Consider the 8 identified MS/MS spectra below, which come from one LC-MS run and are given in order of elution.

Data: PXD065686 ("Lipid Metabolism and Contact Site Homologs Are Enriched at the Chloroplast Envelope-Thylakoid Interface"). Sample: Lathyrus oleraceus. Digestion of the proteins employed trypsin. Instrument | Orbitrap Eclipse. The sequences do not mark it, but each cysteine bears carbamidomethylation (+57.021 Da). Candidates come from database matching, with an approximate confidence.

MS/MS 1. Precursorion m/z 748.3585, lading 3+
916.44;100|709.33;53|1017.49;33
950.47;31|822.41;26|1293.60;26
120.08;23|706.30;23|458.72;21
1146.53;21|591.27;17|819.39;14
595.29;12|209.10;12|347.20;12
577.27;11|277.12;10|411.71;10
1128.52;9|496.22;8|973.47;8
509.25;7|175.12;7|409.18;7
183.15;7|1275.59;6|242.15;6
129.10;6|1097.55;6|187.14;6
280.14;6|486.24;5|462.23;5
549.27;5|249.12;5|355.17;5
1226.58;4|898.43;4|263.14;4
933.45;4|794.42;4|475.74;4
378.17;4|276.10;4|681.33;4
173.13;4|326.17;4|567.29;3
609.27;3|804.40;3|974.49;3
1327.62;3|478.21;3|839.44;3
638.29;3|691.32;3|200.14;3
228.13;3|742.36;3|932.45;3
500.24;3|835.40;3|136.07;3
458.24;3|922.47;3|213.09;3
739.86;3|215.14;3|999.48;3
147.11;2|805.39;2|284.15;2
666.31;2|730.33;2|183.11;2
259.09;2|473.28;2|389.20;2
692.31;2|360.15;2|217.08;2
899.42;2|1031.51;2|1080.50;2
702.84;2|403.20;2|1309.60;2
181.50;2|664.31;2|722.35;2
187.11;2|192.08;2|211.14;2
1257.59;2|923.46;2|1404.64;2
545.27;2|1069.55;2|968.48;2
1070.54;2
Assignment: AHAESVNLQFETPLDEDTAR
Assignment confidence: 0.99
Lower-ranked matches: none in contention
Modified residues: none; Formula: C95H147N27O36; Calculated monoisotopic mass: 2242.0502 Da; Matched intensity: 86%; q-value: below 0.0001; Taxon: Pisum sativum
Ion assignments: 175.12 -> y1 | 347.20 -> y3 | 462.23 -> y4 | 591.27 -> y5 | 706.30 -> y6 | 819.39 -> y7 | 916.44 -> y8 | 458.72 -> y8^2+ | 1017.49 -> y9 | 509.25 -> y9^2+ | 1146.53 -> y10 | 1293.60 -> y11 | 209.10 -> b2 | 280.14 -> b3 | 409.18 -> b4 | 496.22 -> b5 | 595.29 -> b6 | 709.33 -> b7 | 355.17 -> b7^2+ | 822.41 -> b8 | 411.71 -> b8^2+ | 950.47 -> b9 | 475.74 -> b9^2+ | 1097.55 -> b10 | 549.27 -> b10^2+ | 1226.58 -> b11 | 1327.62 -> b12 | 898.43 -> y8-H2O | 500.24 -> y9-H2O^2+ | 1128.52 -> y10-H2O | 1275.59 -> y11-H2O | 638.29 -> y11-H2O^2+ | 1404.64 -> y12-NH3 | 973.47 -> y17-H2O^2+ | 478.21 -> b5-H2O | 577.27 -> b6-H2O | 691.32 -> b7-H2O | 692.31 -> b7-NH3 | 804.40 -> b8-H2O | 805.39 -> b8-NH3 | 403.20 -> b8-NH3^2+ | 932.45 -> b9-H2O | 933.45 -> b9-NH3 | 1080.50 -> b10-NH3 | 567.29 -> a6 | 681.33 -> a7 | 794.42 -> a8 | 1069.55 -> a10 | 742.36 -> precursor-H2O^3+ | 183.15 -> int(PL-CO) | 187.11 -> int(SV) | 200.14 -> int(NL-CO) | 211.14 -> int(PL) | 217.08 -> int(ES) | 228.13 -> int(NL) | 242.15 -> int(LQ) | 249.12 -> int(FE-CO) | 277.12 -> int(FE) | 326.17 -> int(PLD) | 360.15 -> int(FET-H2O) | 378.17 -> int(FET) | 120.08 -> imm. F

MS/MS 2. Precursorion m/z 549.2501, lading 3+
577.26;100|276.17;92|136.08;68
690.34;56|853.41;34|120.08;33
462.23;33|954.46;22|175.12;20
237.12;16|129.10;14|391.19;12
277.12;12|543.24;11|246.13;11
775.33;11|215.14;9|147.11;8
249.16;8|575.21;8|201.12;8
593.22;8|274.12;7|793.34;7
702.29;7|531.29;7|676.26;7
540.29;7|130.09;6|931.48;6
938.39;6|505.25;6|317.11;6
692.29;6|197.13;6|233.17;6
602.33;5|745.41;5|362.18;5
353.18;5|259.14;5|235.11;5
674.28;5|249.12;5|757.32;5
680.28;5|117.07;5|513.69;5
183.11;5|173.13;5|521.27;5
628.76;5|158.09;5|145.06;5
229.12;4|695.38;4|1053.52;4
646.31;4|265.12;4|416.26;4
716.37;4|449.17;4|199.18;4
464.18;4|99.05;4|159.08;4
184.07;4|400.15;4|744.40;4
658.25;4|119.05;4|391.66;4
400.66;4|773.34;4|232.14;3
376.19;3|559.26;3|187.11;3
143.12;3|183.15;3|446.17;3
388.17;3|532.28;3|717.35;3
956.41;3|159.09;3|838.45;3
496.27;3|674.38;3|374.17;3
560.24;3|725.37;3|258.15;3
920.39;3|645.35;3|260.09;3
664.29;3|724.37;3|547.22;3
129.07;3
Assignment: GSGDFEVTYLDADTR
Assignment confidence: 0.99
Lower-ranked matches: none in contention
Modified residues: none; Formula: C70H104N18O28; Calculated monoisotopic mass: 1644.7267 Da; Matched intensity: 69%; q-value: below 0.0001; Taxon: Pisum sativum
Ion assignments: 175.12 -> y1 | 276.17 -> y2 | 391.19 -> y3 | 462.23 -> y4 | 577.26 -> y5 | 690.34 -> y6 | 853.41 -> y7 | 954.46 -> y8 | 1053.52 -> y9 | 145.06 -> b2 | 317.11 -> b4 | 464.18 -> b5 | 593.22 -> b6 | 692.29 -> b7 | 793.34 -> b8 | 956.41 -> b9 | 158.09 -> y1-NH3 | 259.14 -> y2-NH3 | 374.17 -> y3-NH3 | 560.24 -> y5-NH3 | 184.07 -> b3-H2O | 446.17 -> b5-H2O | 575.21 -> b6-H2O | 674.28 -> b7-H2O | 775.33 -> b8-H2O | 938.39 -> b9-H2O | 117.07 -> a2 | 664.29 -> a7 | 173.13 -> int(VT-CO) | 183.11 -> int(VT-H2O) | 201.12 -> int(VT) | 229.12 -> int(EV) | 237.12 -> int(TY-CO) | 249.12 -> int(FE-CO) | 260.09 -> int(SGD) | 265.12 -> int(TY) | 277.12 -> int(FE) | 376.19 -> int(FEV) | 449.17 -> int(GDFE) | 120.08 -> imm. F | 136.08 -> imm. Y

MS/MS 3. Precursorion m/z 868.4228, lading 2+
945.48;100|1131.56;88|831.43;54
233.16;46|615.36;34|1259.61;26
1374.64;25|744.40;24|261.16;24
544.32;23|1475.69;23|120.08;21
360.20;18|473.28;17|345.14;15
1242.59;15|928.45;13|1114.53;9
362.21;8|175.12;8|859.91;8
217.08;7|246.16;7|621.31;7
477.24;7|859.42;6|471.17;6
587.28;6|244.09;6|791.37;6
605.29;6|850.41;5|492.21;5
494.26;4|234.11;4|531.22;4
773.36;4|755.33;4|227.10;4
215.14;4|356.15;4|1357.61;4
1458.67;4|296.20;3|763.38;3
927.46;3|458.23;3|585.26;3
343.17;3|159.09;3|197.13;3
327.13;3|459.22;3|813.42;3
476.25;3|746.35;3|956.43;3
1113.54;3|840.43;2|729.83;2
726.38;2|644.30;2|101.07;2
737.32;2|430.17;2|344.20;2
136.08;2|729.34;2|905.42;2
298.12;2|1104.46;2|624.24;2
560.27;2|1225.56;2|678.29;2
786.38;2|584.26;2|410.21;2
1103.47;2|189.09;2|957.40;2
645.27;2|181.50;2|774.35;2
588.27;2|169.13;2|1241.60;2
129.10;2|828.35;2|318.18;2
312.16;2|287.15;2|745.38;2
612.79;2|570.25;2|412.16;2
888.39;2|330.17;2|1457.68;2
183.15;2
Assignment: FLTDQWNSEAALNAR
Assignment confidence: 0.99
Lower-ranked matches: none in contention
Modified residues: none; Formula: C76H114N22O25; Calculated monoisotopic mass: 1734.8325 Da; Matched intensity: 88%; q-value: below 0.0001; Taxon: Pisum sativum
Ion assignments: 175.12 -> y1 | 246.16 -> y2 | 360.20 -> y3 | 473.28 -> y4 | 544.32 -> y5 | 615.36 -> y6 | 744.40 -> y7 | 831.43 -> y8 | 945.48 -> y9 | 1131.56 -> y10 | 1259.61 -> y11 | 1374.64 -> y12 | 1475.69 -> y13 | 261.16 -> b2 | 362.21 -> b3 | 477.24 -> b4 | 605.29 -> b5 | 791.37 -> b6 | 905.42 -> b7 | 343.17 -> y3-NH3 | 726.38 -> y7-H2O | 813.42 -> y8-H2O | 927.46 -> y9-H2O | 928.45 -> y9-NH3 | 1113.54 -> y10-H2O | 1114.53 -> y10-NH3 | 1241.60 -> y11-H2O | 1242.59 -> y11-NH3 | 621.31 -> y11-H2O^2+ | 1357.61 -> y12-NH3 | 1457.68 -> y13-H2O | 1458.67 -> y13-NH3 | 729.34 -> y13-H2O^2+ | 729.83 -> y13-NH3^2+ | 786.38 -> y14-NH3^2+ | 344.20 -> b3-H2O | 459.22 -> b4-H2O | 587.28 -> b5-H2O | 588.27 -> b5-NH3 | 773.36 -> b6-H2O | 774.35 -> b6-NH3 | 888.39 -> b7-NH3 | 1104.46 -> b9-NH3 | 233.16 -> a2 | 763.38 -> a6 | 859.42 -> precursor-H2O^2+ | 859.91 -> precursor-NH3^2+ | 189.09 -> int(TD-CO) | 197.13 -> int(LT-H2O) | 215.14 -> int(LT) | 217.08 -> int(TD) | 244.09 -> int(DQ) | 312.16 -> int(LTD-H2O) | 327.13 -> int(TDQ-H2O) | 330.17 -> int(LTD) | 345.14 -> int(TDQ) | 430.17 -> int(DQW) | 458.23 -> int(LTDQ) | 531.22 -> int(TDQW) | 101.07 -> imm. Q | 120.08 -> imm. F | 159.09 -> imm. W

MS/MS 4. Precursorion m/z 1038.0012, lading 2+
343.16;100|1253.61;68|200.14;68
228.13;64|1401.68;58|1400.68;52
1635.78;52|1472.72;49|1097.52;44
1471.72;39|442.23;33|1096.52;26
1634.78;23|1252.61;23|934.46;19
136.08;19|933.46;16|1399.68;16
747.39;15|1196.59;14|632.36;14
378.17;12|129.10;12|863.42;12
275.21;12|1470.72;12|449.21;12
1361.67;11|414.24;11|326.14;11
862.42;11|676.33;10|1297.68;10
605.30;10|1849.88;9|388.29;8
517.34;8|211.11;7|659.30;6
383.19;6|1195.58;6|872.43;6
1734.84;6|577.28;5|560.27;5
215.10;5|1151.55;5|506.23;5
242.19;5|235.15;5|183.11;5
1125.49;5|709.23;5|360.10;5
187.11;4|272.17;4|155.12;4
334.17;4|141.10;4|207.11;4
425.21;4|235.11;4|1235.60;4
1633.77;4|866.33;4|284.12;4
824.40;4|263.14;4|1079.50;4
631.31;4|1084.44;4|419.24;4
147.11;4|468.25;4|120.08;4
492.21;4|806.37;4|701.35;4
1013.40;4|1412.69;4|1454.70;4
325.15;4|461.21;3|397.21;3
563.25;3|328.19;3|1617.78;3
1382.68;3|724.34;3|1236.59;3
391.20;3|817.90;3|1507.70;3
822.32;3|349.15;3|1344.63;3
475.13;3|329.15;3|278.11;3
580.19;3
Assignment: NIDVYAFGVYADDDEIKK
Assignment confidence: 0.99
Lower-ranked matches: none in contention
Modified residues: none; Formula: C94H139N21O32; Calculated monoisotopic mass: 2073.9895 Da; Matched intensity: 51%; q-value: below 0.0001; Taxon: Pisum sativum
Ion assignments: 147.11 -> y1 | 275.21 -> y2 | 388.29 -> y3 | 517.34 -> y4 | 632.36 -> y5 | 747.39 -> y6 | 862.42 -> y7 | 933.46 -> y8 | 1096.52 -> y9 | 1195.58 -> y10 | 1252.61 -> y11 | 1399.68 -> y12 | 1470.72 -> y13 | 1633.77 -> y14 | 228.13 -> b2 | 343.16 -> b3 | 442.23 -> b4 | 605.30 -> b5 | 676.33 -> b6 | 129.10 -> y1-H2O | 1079.50 -> y9-NH3 | 211.11 -> b2-NH3 | 325.15 -> b3-H2O | 326.14 -> b3-NH3 | 425.21 -> b4-NH3 | 659.30 -> b6-NH3 | 806.37 -> b7-NH3 | 200.14 -> a2 | 414.24 -> a4 | 187.11 -> int(DV-CO) | 207.11 -> int(YA-CO) | 215.10 -> int(DV) | 235.11 -> int(YA) | 235.15 -> int(VY-CO) | 242.19 -> int(IK) | 263.14 -> int(VY) | 328.19 -> int(IDV) | 334.17 -> int(VYA) | 360.10 -> int(DDE) | 378.17 -> int(DVY) | 391.20 -> int(GVYA) | 449.21 -> int(DVYA) | 475.13 -> int(DDDE) | 120.08 -> imm. F | 136.08 -> imm. Y | 934.46 -> y8 isotope

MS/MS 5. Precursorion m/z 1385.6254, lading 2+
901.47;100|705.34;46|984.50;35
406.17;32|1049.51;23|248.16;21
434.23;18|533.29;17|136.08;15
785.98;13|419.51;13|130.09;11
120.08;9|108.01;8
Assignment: YNQLFDM[Oxidation]AYADNFIM[Oxidation]PVGDVGETK
Assignment confidence: 0.90
Lower-ranked matches: none in contention
Modified residues: oxidation on M7 and oxidation on M15; Formula: C123H180N28O41S2; Calculated monoisotopic mass: 2769.2302 Da; Matched intensity: 75%; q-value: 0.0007; Taxon: Pisum sativum
Ion assignments: 248.16 -> y2 | 434.23 -> y4 | 533.29 -> y5 | 705.34 -> y7 | 901.47 -> y9 | 406.17 -> b3 | 130.09 -> y1-NH3 | 120.08 -> imm. F | 136.08 -> imm. Y

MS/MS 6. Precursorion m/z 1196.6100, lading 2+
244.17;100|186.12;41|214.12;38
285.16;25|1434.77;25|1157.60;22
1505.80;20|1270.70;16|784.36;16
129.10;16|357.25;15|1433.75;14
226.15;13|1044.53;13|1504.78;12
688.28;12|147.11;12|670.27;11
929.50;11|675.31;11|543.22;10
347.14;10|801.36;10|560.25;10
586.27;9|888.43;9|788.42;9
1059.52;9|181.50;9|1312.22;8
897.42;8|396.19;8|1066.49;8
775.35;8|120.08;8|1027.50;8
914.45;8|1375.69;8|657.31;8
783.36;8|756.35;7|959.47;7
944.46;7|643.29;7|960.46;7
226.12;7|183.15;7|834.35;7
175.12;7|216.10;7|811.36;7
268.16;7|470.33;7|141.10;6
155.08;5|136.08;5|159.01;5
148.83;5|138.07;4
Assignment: NVAAGM[Oxidation]TGGLAYILDEDNTLIPK
Assignment confidence: 0.99
Lower-ranked matches: none in contention
Modified residues: oxidation on M6; Formula: C104H170N26O36S; Calculated monoisotopic mass: 2391.1992 Da; Matched intensity: 60%; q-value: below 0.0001; Taxon: Pisum sativum
Ion assignments: 147.11 -> y1 | 244.17 -> y2 | 357.25 -> y3 | 470.33 -> y4 | 929.50 -> y8 | 1044.53 -> y9 | 1157.60 -> y10 | 1270.70 -> y11 | 1433.75 -> y12 | 1504.78 -> y13 | 214.12 -> b2 | 285.16 -> b3 | 560.25 -> b6 | 775.35 -> b9 | 888.43 -> b10 | 959.47 -> b11 | 129.10 -> y1-H2O | 226.15 -> y2-H2O | 1027.50 -> y9-NH3 | 396.19 -> b5-NH3 | 543.22 -> b6-NH3 | 643.29 -> b7-H2O | 186.12 -> a2 | 216.10 -> int(NT) | 347.14 -> int(AAGM[Oxidation]) | 136.08 -> imm. Y

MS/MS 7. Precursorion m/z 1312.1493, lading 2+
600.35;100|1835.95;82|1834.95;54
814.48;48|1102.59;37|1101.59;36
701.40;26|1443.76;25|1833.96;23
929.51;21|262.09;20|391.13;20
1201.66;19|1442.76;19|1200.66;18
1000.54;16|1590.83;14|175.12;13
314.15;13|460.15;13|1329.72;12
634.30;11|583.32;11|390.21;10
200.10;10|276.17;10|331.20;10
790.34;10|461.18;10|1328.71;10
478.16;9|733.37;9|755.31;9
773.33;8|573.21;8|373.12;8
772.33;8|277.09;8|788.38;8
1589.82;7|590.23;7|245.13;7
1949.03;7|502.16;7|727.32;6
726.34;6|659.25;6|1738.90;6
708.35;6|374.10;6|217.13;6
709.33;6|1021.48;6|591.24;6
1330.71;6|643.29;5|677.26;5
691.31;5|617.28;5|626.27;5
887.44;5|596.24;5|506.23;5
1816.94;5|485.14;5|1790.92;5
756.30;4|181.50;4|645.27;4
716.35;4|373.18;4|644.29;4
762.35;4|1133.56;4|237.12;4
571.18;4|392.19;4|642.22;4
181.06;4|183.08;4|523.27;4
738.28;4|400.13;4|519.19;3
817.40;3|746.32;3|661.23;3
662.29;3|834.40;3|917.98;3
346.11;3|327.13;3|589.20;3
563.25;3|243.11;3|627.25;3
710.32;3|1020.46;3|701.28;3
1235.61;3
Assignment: AQNM[Oxidation]ESLPFFNQVTADLTPLNTR
Assignment confidence: 0.99
Lower-ranked matches: none in contention
Modified residues: oxidation on M4; Formula: C114H179N31O38S; Calculated monoisotopic mass: 2622.2748 Da; Matched intensity: 63%; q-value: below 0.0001; Taxon: Pisum sativum
Ion assignments: 175.12 -> y1 | 276.17 -> y2 | 390.21 -> y3 | 600.35 -> y5 | 701.40 -> y6 | 814.48 -> y7 | 929.51 -> y8 | 1000.54 -> y9 | 1101.59 -> y10 | 1200.66 -> y11 | 1328.71 -> y12 | 1442.76 -> y13 | 1589.82 -> y14 | 1833.96 -> y16 | 200.10 -> b2 | 314.15 -> b3 | 461.18 -> b4 | 590.23 -> b5 | 677.26 -> b6 | 790.34 -> b7 | 373.18 -> y3-NH3 | 583.32 -> y5-NH3 | 1816.94 -> y16-NH3 | 183.08 -> b2-NH3 | 659.25 -> b6-H2O | 726.34 -> b7-CH4SO | 772.33 -> b7-H2O | 217.13 -> int(PF-CO) | 243.11 -> int(QN) | 245.13 -> int(PF) | 262.09 -> int(NM[Oxidation]) | 277.09 -> int(M[Oxidation]E) | 373.12 -> int(NM[Oxidation]E-H2O) | 391.13 -> int(NM[Oxidation]E) | 392.19 -> int(PFF) | 478.16 -> int(NM[Oxidation]ES) | 519.19 -> int(QNM[Oxidation]E) | 634.30 -> int(PFFNQ) | 733.37 -> int(PFFNQV) | 1102.59 -> y10 isotope | 1201.66 -> y11 isotope | 1329.72 -> y12 isotope | 1443.76 -> y13 isotope | 1590.83 -> y14 isotope

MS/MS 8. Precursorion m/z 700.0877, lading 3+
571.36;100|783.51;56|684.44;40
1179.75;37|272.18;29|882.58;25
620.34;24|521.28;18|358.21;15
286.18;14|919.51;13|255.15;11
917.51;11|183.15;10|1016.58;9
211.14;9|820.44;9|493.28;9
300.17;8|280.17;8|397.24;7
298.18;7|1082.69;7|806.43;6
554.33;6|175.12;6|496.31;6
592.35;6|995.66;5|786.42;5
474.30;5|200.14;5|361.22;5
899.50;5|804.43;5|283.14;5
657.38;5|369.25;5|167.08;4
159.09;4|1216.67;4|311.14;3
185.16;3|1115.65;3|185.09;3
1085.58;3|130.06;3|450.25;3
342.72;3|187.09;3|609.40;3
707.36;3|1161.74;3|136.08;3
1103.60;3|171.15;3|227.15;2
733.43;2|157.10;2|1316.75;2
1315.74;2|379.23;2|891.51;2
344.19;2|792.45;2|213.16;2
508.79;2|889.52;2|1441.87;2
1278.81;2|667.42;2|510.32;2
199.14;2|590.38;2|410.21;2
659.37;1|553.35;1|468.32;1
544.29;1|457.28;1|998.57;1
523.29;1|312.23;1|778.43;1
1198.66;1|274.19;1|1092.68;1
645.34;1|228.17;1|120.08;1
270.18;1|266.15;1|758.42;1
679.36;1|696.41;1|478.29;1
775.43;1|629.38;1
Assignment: WLPLFYVPSLVVLPLSVR
Assignment confidence: 0.99
Lower-ranked matches: none in contention
Modified residues: none; Formula: C106H164N22O22; Calculated monoisotopic mass: 2097.2391 Da; Matched intensity: 82%; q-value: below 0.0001; Taxon: Pisum sativum
Ion assignments: 175.12 -> y1 | 274.19 -> y2 | 361.22 -> y3 | 474.30 -> y4 | 571.36 -> y5 | 286.18 -> y5^2+ | 684.44 -> y6 | 342.72 -> y6^2+ | 783.51 -> y7 | 882.58 -> y8 | 995.66 -> y9 | 1082.69 -> y10 | 1179.75 -> y11 | 590.38 -> y11^2+ | 1278.81 -> y12 | 1441.87 -> y13 | 300.17 -> b2 | 657.38 -> b5 | 820.44 -> b6 | 919.51 -> b7 | 1103.60 -> b9 | 1216.67 -> b10 | 1315.74 -> b11 | 344.19 -> y3-NH3 | 457.28 -> y4-NH3 | 553.35 -> y5-H2O | 554.33 -> y5-NH3 | 667.42 -> y6-NH3 | 1161.74 -> y11-H2O | 1085.58 -> b9-H2O | 1198.66 -> b10-H2O | 272.18 -> a2 | 629.38 -> a5 | 792.45 -> a6 | 891.51 -> a7 | 157.10 -> int(PS-CO) | 167.08 -> int(PS-H2O) | 171.15 -> int(VV-CO) | 183.15 -> int(LP-CO) | 185.09 -> int(PS) | 185.16 -> int(LV-CO) | 199.14 -> int(VV) | 211.14 -> int(LP) | 213.16 -> int(LV) | 280.17 -> int(PSL-H2O) | 283.14 -> int(FY-CO) | 298.18 -> int(PSL) | 311.14 -> int(FY) | 312.23 -> int(LVV) | 358.21 -> int(PLF) | 397.24 -> int(VPSL) | 410.21 -> int(FYV) | 496.31 -> int(PSLVV) | 521.28 -> int(PLFY) | 523.29 -> int(LFYV) | 609.40 -> int(PSLVVL) | 620.34 -> int(PLFYV) | 120.08 -> imm. F | 136.08 -> imm. Y | 159.09 -> imm. W | 1316.75 -> b11 isotope